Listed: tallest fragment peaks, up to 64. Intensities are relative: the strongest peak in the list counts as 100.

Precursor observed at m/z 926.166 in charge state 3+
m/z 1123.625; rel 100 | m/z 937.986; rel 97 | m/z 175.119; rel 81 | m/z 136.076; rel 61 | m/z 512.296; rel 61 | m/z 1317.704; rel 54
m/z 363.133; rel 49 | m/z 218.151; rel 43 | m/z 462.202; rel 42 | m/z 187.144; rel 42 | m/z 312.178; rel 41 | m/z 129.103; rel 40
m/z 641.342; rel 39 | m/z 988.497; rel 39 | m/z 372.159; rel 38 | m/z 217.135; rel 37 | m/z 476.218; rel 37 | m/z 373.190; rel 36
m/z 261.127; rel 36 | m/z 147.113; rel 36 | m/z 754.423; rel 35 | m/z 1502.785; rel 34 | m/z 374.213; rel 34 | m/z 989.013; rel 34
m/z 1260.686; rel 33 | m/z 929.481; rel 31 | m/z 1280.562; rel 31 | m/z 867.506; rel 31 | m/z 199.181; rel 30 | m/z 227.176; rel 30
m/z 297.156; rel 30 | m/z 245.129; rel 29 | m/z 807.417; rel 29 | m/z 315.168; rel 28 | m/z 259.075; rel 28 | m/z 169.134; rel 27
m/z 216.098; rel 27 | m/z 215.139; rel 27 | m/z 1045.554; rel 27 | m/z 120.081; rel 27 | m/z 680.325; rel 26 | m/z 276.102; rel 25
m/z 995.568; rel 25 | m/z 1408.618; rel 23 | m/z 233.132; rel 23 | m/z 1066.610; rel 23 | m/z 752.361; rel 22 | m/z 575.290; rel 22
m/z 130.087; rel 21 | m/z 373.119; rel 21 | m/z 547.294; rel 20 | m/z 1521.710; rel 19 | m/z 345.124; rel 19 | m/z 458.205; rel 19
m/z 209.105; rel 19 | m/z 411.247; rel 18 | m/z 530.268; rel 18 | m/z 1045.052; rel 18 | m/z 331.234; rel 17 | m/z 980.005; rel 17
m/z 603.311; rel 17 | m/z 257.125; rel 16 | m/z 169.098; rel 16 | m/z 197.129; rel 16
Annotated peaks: 175.119 = y1 +R | 312.178 = y2 +H | 411.247 = y3 +V | 512.296 = y4 +T | 641.342 = y5 +E | 754.423 = y6 +L | 867.506 = y7 +L | 995.568 = y8 +Q | 1066.610 = y9 +A | 1123.625 = y10 +G | 1260.686 = y11 +H | 1317.704 = y12 +G | 1502.785 = y14 +GQ | 937.986 = y17 2+ +PFQ | 1045.052 = y19 2+ +LT | 315.168 = b3 +VSQ | 462.202 = b4 +M[Oxidation] | 575.290 = b5 +L | 807.417 = y15-NH3 2+ | 929.481 = y17-NH3 2+ | 980.005 = y18-NH3 2+ | 169.098 = b2-H2O | 297.156 = b3-H2O | 547.294 = a5 | 187.144 = int LT-CO | 197.129 = int LT-H2O | 199.181 = int LI-CO | 215.139 = int LT | 216.098 = int SQ | 217.135 = int PF-CO | 227.176 = int LI | 233.132 = int M[Oxidation]L-CO | 245.129 = int PF | 257.125 = int GAQ | 261.127 = int M[Oxidation]L | 276.102 = int QM[Oxidation] | 345.124 = int SQM[Oxidation]-H2O | 363.133 = int SQM[Oxidation] | 373.190 = int PFQ | 374.213 = int M[Oxidation]LI | 476.218 = int SQM[Oxidation]L | 120.081 = Imm-F | 1045.554 = y19 2+ M+1
Interpretation: VSQM[Oxidation]LILTPFQGQGHGAQLLETVHR [90%]
Modified residues: oxidation on M4; Theoretical neutral mass: 2775.4490 Da; Explained intensity: 71%; Taxon: Homo sapiens; Order not shown by the fragments: V1-Q3, L7-T8, P9-Q11, G12-Q13

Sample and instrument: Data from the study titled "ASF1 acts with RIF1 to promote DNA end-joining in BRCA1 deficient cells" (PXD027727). organism=Homo sapiens. Sample conditions: strain: HEK293T; material: cells; genotype: overexpression of SFB-tagged ASF1A; treatment: bait: SFB-ASF1A; extract: tandem affinity purification. Proteolysis: trypsin. Setup: Q Exactive HF, HCD.